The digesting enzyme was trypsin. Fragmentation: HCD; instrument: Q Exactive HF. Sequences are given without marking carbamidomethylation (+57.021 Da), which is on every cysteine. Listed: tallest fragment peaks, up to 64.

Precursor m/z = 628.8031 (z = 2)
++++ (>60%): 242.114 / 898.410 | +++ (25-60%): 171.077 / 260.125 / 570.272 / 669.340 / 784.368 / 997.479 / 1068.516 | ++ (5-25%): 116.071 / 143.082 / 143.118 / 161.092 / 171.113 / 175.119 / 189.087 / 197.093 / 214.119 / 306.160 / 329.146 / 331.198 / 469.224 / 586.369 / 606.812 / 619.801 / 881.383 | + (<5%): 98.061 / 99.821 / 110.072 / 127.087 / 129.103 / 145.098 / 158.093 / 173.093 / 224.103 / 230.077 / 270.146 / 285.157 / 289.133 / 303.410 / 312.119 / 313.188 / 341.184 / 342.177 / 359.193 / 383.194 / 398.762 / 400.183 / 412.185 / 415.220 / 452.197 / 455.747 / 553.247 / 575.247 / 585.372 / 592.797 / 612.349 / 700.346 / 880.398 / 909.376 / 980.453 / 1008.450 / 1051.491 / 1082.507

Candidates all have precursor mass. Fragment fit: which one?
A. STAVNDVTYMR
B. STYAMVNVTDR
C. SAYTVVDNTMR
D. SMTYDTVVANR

Option A. Matched b and y ions: 12 for A, 3 for B, 2 for C and 1 for D.

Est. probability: 0.99
Explained peaks: {"143.118": "AV-CO internal", "145.098": "TA-CO internal", "158.093": "y1-NH3+", "161.092": "a2+", "171.077": "b2-H2O+", "171.113": "AV internal", "173.093": "TA internal", "175.119": "y1+", "189.087": "b2+", "214.119": "VN internal", "230.077": "ND internal", "242.114": "b3-H2O+", "260.125": "b3+", "285.157": "AVN internal", "289.133": "y2-NH3+", "306.160": "y2+", "329.146": "VND internal", "331.198": "a4+", "341.184": "b4-H2O+", "359.193": "b4+", "400.183": "AVND internal", "452.197": "y3-NH3+", "469.224": "y3+", "553.247": "y4-NH3+", "570.272": "y4+", "619.801": "p-H2O++", "669.340": "y5+", "784.368": "y6+", "880.398": "y7-H2O+", "881.383": "y7-NH3+", "898.410": "y7+", "980.453": "y8-NH3+", "997.479": "y8+", "1051.491": "y9-NH3+", "1068.516": "y9+"}